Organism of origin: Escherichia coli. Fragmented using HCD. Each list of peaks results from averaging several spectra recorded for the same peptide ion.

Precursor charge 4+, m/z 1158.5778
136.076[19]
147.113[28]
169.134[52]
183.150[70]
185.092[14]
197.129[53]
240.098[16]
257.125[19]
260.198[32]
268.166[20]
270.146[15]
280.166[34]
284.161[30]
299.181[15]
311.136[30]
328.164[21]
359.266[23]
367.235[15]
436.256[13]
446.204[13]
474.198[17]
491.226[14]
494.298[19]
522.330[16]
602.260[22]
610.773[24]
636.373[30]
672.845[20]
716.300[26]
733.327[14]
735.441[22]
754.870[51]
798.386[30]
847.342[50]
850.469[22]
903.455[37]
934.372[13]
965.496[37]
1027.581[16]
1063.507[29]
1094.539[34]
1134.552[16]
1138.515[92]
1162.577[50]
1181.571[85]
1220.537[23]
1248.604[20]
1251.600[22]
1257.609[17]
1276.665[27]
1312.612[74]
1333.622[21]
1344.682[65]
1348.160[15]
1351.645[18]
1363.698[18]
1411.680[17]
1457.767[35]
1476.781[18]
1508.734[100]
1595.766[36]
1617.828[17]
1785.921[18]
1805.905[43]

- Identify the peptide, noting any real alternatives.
  QQAYQNMSSLSLPITEQIHDEVISLPISPVMSEDDVNYVIK - 99%

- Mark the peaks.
  136.076,immonium Y
147.113,y1
169.134,int PV-CO
185.092,int SP
197.129,int PV
240.098,b2-NH3
257.125,b2
260.198,y2
284.161,int SPV
311.136,b3-NH3
328.164,b3
359.266,y3
474.198,b4-NH3
491.226,b4
494.298,int PISPV
522.330,y4
602.260,b5-NH3
636.373,y5
716.300,b6-NH3
733.327,b6
735.441,y6
754.870,y13^2+
798.386,y14^2+
847.342,b7-NH3
850.469,y7
903.455,y16^2+
934.372,b8-NH3
965.496,y8
1094.539,y9
1181.571,y10
1220.537,b11-H2O
1312.612,y11
1333.622,b12-H2O
1348.160,b24-H2O^2+
1351.645,b12
1411.680,y12
1508.734,y13
1595.766,y14
1805.905,y16

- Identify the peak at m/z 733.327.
  The peak at m/z 733.327 is the ion b6, which here means the first 6 residues (QQAYQN), charge 1+.

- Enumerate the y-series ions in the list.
  y1, y2, y3, y4, y5, y6, y7, y8, y9, y10, y11, y12, y13, y14 and y16.

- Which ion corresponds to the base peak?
  Ion y13 is the peak at m/z 1508.734: the last 13 residues (PVMSEDDVNYVIK), charge 1+.